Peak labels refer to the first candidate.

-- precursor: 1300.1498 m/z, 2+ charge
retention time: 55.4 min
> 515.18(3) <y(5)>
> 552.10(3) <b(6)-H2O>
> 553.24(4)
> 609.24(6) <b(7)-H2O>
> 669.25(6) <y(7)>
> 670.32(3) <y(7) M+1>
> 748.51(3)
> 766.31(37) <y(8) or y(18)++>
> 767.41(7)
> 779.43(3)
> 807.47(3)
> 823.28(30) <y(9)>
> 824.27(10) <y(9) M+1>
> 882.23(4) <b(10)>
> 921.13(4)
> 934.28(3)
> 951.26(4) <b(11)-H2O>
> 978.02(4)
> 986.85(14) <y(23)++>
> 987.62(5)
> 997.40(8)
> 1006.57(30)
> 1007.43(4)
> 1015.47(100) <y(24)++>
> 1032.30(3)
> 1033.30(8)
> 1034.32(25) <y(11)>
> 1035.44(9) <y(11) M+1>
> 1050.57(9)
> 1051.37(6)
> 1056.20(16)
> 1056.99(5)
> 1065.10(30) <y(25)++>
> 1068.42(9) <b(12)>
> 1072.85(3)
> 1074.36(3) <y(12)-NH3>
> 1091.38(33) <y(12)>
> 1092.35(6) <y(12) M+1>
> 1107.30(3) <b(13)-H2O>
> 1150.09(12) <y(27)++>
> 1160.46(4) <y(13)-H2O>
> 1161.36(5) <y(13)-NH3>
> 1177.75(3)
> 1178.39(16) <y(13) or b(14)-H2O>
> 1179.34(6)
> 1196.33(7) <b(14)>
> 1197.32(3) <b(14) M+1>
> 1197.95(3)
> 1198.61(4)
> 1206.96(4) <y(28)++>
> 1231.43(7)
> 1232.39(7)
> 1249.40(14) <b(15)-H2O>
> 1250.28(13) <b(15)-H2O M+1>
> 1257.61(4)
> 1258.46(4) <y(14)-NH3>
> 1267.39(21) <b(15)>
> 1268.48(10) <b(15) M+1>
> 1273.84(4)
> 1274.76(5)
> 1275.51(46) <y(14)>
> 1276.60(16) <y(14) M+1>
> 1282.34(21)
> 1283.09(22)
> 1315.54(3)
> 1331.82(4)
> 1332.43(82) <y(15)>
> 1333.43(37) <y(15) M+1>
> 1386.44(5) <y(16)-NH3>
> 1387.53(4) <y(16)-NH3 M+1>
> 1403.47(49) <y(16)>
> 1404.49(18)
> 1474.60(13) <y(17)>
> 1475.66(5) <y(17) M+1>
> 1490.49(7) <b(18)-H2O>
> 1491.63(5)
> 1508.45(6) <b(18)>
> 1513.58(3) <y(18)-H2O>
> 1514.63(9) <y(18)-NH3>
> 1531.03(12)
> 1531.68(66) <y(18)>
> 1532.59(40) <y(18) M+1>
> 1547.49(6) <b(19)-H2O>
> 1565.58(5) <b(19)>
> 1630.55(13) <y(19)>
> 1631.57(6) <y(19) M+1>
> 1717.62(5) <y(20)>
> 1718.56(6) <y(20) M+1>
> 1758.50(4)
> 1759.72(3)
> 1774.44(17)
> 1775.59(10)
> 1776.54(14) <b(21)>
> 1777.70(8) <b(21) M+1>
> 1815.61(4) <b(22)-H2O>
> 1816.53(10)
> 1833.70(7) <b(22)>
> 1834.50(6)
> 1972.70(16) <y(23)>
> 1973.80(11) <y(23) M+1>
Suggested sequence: GENGIVGPTGSVGAAGPSGPNGPPGPVGSR (0.99)
Calculated mass: 2598.2786 Da
Explained intensity: 75%
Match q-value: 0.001
Source protein: Collagen alpha-2(I) chain (Col1a2, Q01149)
Protein positions: 754-783

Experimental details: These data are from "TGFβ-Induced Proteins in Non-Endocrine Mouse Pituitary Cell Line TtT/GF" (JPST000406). Species of origin: Mus musculus. Sample conditions: strain: TtT/GF; material: cultured cells; silac mix: vehicle (light) and SB431542 TGFβ receptor I inhibitor (heavy); fraction: fraction 14. Proteolytic enzyme: trypsin. The instrument in this experiment was LTQ Orbitrap. MS2 resolution: low (0.5 m/z tolerance).